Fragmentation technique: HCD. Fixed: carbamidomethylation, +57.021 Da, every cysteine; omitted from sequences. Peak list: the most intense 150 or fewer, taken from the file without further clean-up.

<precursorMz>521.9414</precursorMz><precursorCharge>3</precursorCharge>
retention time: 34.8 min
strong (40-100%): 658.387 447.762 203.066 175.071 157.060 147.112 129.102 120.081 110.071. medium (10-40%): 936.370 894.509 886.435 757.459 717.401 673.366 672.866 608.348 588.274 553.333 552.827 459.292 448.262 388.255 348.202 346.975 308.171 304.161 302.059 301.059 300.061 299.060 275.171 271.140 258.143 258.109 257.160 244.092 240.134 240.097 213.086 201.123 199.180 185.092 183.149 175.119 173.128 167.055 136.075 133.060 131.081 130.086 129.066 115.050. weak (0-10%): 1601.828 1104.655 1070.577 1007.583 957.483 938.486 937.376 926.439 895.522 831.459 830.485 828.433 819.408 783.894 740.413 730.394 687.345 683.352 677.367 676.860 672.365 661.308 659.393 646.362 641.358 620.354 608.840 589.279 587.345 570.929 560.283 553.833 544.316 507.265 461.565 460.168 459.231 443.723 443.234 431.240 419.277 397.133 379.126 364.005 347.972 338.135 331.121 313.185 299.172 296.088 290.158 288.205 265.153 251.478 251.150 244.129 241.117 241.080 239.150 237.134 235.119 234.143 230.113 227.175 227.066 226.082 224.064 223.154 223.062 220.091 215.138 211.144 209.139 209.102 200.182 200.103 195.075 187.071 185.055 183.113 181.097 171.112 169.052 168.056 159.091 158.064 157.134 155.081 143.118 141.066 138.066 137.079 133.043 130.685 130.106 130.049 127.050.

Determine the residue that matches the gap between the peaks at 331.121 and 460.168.
The residue mass of glutamate (E) is 129.043, which matches the gap of 129.047.

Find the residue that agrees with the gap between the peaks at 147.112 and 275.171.
With a residue mass of 128.059, glutamine (Q) matches the gap of 128.059.

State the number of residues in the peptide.
14 residues long.

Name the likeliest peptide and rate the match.
SDQEPLHVAQALQK
Probability: 0.99

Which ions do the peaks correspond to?
110.071 (imm(H)), 129.102 (y1-H2O), 130.086 (y1-NH3), 130.106 (y1-H2O+i), 147.112 (y1), 175.071 (a2), 185.055 (b2-H2O), 203.066 (b2), 257.160 (y2-H2O), 258.143 (y2-NH3), 271.140 (int. AQA), 275.171 (y2), 299.172 (int. VAQ), 308.171 (int. HVA), 313.185 (int. QAL), 331.121 (b3), 348.202 (int. PLH), 388.255 (y3), 447.762 (y8²⁺), 448.262 (y8²⁺+i), 459.292 (y4), 460.168 (b4), 544.316 (y10-NH3²⁺), 552.827 (y10²⁺), 553.333 (y10²⁺+i), 553.833 (y10²⁺+2i), 587.345 (y5), 608.348 (y11-H2O²⁺), 608.840 (y11-NH3²⁺), 641.358 (y6-NH3), 646.362 (int. PLHVAQ), 658.387 (y6), 659.393 (y6+i), 672.365 (y12-H2O²⁺), 672.866 (y12-NH3²⁺), 673.366 (y12-NH3²⁺+i), 757.459 (y7), 894.509 (y8), 1007.583 (y9), 1104.655 (y10)

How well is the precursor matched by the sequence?
The calculated m/z equals 521.9424; accordingly, the error equals -1.9 ppm.

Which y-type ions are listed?
y1, y2, y3, y4, y5, y6, y7, y8, y9 and y10.

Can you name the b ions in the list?
b2, b3 and b4.